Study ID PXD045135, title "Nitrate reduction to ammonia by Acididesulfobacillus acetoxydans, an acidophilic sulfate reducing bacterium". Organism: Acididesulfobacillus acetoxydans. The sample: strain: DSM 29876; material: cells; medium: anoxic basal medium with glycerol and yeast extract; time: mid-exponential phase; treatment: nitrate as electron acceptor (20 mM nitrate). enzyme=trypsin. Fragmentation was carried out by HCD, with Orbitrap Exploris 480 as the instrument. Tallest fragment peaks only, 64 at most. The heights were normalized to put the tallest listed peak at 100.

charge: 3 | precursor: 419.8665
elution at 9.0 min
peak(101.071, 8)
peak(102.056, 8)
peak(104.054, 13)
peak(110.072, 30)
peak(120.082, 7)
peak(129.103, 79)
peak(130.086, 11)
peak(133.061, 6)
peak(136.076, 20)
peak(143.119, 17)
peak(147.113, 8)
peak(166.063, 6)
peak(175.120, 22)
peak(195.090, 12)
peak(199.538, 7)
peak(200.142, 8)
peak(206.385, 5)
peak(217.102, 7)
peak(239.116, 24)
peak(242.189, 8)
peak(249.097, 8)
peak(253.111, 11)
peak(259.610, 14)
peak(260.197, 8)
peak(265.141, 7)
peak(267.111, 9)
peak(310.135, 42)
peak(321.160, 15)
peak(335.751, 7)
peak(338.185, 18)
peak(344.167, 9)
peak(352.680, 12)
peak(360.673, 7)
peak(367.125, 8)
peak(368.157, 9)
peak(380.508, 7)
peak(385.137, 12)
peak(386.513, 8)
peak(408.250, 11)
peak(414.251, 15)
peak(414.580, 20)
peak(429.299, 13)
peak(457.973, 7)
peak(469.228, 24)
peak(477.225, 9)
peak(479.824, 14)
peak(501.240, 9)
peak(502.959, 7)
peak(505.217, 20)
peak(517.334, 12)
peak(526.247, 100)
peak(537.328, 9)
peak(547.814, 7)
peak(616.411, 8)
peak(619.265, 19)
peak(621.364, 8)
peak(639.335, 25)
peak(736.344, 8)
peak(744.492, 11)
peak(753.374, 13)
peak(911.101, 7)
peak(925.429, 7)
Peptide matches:
#1 THEHNLGMYR	almost certain, 99%
Modifications: none | Molecular formula: C53H80N18O16S | Monoisotopic mass: 1256.5720 Da | Precursor mass error: +4.5 ppm | Intensity explained: 50% | Backbone bonds with an ion: 8 of 9 | From protein: 4-hydroxybenzoate decarboxylase subunit C (DEACI_2493, A0A8S0WPC2) | Position in protein: 163-172 | Taxon: Acididesulfobacillus acetoxydans | Measured neutral mass: 1256.578 Da | Order not fixed by the main ion series: T1-H2
Assignments:
- 102.056: immonium E
- 104.054: immonium M
- 110.072: immonium H
- 136.076: immonium Y
- 175.120: y(1)
- 239.116: b(2)
- 253.111: b(4)²⁺
- 267.111: int HE
- 310.135: b(5)²⁺
- 321.160: y(2)-NH3
- 338.185: y(2)
- 368.157: b(3)
- 469.228: y(3)
- 477.225: a(4)
- 501.240: y(8)-H2O²⁺
- 505.217: b(4)
- 526.247: y(4)
- 619.265: b(5)
- 639.335: y(5)
- 736.344: y(6)-NH3
- 753.374: y(6)